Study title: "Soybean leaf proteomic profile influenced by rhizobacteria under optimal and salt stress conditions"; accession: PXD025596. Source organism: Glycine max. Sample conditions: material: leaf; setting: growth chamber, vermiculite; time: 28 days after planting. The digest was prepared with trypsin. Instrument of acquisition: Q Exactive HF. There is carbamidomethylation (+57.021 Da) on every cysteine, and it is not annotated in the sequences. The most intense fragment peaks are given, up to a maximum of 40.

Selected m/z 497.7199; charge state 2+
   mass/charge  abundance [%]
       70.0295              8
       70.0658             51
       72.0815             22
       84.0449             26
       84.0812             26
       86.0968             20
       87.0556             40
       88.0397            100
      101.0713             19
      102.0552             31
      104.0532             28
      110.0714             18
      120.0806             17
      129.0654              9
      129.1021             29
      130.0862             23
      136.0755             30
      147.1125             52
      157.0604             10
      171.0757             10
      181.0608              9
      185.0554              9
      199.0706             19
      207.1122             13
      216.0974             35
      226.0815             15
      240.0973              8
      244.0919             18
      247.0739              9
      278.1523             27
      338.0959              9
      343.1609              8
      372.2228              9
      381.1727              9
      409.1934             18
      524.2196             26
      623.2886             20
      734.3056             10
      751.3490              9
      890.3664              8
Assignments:
| m/z | ion |
|---|---|
| 147.1125 | y1 +K |
| 278.1523 | y2 +M |
| 409.1934 | y3 +M |
| 524.2196 | y4 +D |
| 623.2886 | y5 +V |
| 751.3490 | y6 +Q |
| 244.0919 | b2 +NE |
| 129.1021 | y1-H2O |
| 130.0862 | y1-NH3 |
| 226.0815 | b2-H2O |
| 87.0556 | a1 |
| 216.0974 | a2 |
| 343.1609 | int QVD |
| 72.0815 | imm V |
| 84.0449 | imm E-H2O |
| 84.0812 | imm K-NH3 |
| 88.0397 | imm D |
| 101.0713 | imm Q |
| 102.0552 | imm E |
| 104.0532 | imm M |
Best candidate: NEQVDMMK, very high, 99%
Calculated monoisotopic mass: 993.4260 Da; Mass error: -0.7 ppm; Intensity explained: 67%; Cleavages seen: 6 of 7; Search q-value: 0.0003; Precursor neutral mass: 993.425 Da